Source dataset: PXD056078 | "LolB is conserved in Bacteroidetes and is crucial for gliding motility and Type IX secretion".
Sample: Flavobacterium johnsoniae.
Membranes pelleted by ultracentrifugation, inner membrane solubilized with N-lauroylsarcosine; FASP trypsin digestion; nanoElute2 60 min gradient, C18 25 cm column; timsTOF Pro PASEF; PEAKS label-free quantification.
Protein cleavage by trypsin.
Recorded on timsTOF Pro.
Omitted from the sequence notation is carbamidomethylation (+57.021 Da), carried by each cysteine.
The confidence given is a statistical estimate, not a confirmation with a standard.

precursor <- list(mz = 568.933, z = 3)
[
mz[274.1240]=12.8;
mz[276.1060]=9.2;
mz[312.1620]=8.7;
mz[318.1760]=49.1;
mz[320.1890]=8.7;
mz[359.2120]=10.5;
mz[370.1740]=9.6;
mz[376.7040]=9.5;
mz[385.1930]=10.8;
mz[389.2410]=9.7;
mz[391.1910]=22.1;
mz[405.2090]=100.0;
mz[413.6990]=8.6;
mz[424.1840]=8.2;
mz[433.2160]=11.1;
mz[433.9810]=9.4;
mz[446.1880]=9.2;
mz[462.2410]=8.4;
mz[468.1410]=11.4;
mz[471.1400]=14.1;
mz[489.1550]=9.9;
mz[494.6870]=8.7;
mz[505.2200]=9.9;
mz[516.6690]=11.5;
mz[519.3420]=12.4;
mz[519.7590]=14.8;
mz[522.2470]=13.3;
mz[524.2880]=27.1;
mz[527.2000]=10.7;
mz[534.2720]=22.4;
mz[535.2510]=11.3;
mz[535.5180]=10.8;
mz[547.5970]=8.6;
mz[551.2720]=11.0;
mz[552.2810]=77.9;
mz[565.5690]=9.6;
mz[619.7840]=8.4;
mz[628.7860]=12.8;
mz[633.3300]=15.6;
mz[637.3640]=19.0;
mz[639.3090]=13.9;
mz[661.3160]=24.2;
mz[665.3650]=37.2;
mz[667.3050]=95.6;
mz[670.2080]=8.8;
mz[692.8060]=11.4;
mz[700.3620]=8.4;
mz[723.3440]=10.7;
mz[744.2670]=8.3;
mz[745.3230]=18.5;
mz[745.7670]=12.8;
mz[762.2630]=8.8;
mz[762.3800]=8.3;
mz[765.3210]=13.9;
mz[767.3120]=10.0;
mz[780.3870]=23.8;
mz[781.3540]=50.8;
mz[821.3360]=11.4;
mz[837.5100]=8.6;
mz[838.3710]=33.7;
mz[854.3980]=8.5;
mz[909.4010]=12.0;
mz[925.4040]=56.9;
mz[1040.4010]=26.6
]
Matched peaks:
mz,ion
318.1760,y3
667.3050,y6
781.3540,y7
838.3710,y8
925.4040,y9
405.2090,b3
552.2810,b4
665.3650,b5
780.3870,b6
821.3360,y8-NH3
534.2720,b4-H2O
535.2510,b4-NH3
762.3800,b6-H2O
524.2880,a4
Leading candidate: FKEFIDSGNDFSGNK
Confidence: confident, 99%
PTMs: none
Formula: C76H109N19O26
Intensity explained: 51%
Cleavages seen: 8 of 14
Taxon: Flavobacterium johnsoniae
Measured neutral mass: 1703.777 Da